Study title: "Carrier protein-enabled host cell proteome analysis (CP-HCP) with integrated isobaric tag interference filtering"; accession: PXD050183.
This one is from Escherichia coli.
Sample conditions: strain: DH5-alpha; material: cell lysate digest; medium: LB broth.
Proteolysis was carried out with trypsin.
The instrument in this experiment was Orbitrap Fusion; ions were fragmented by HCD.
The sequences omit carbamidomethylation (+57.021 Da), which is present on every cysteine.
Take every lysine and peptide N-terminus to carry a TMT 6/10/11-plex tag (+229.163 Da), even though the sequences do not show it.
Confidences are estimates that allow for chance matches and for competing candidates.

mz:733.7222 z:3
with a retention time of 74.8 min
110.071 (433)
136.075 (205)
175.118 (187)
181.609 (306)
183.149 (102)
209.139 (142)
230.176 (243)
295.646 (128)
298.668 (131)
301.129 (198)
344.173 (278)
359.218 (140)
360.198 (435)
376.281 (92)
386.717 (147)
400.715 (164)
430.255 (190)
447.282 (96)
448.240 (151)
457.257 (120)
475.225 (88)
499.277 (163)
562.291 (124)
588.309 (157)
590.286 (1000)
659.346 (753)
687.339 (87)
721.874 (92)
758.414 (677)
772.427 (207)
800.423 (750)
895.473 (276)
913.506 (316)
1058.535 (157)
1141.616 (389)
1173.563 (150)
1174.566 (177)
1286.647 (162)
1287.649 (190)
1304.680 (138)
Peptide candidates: {"EACPLILDYHVALDNAR": "99%"}
Modifications: only the fixed ones; Formula: C94[13C]4H156N25[15N]O29S; Precursor error: +4.1 ppm; Intensity explained: 72%; Bonds covered: 12 of 16; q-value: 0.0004; From protein: Adenylosuccinate synthetase (purA, P0A7D6); Location: 102-118; Residues whose order the peaks leave open: E1-C3, P4-L5, N15-A16
Fragment annotation:
590.286: b3
659.346: y6
800.423: b5
758.414: y7
360.198: y3
110.071: immonium H
1141.616: b8
913.506: b6
895.473: y8
136.075: immonium Y
301.129: int YH
1287.649: y11 isotope
175.118: y1
1174.566: y10 isotope
1286.647: y11
588.309: y5
1058.535: y9
448.240: y8++
1173.563: y10
1304.680: b9
562.291: a3
475.225: y4